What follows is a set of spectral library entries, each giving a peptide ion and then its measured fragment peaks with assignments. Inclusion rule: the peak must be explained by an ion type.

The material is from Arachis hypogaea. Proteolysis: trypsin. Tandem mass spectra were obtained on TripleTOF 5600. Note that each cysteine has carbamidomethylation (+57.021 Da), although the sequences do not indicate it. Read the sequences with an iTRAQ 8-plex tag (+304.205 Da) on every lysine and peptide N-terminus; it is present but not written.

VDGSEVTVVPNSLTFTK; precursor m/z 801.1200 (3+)
184.11 | 7 <int PN-CO>
212.10 | 26 <int PN>
305.21 | 20 <tag ion>
404.28 | 34 <b1>
451.31 | 26 <y1>
513.26 | 6 <int PNSLT>
519.31 | 37 <b2>
552.36 | 34 <y2>
576.32 | 13 <b3>
645.35 | 8 <b4-H2O>
663.35 | 9 <b4>
699.43 | 19 <y3>
774.38 | 8 <b5-H2O>
792.40 | 79 <b5>
891.47 | 34 <b6>
974.50 | 100 <b7-H2O>
992.52 | 30 <b7>
1073.58 | 21 <b8-H2O>
1091.59 | 15 <b8>
1190.66 | 24 <b9>
1193.68 | 9 <y8-H2O>
1211.70 | 22 <y8>
Probability: 0.99

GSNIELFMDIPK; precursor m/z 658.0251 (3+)
305.21 | 12 <tag ion>
362.23 | 8 <b1>
394.14 | 10 <int FMD>
449.27 | 5 <b2>
451.32 | 41 <y1>
545.30 | 5 <b3-H2O>
548.37 | 100 <y2>
563.31 | 46 <b3>
676.40 | 19 <b4>
776.48 | 7 <y4>
805.43 | 76 <b5>
918.52 | 18 <b6>
1065.61 | 5 <b7>
1311.66 | 9 <b9>
Probability: 0.99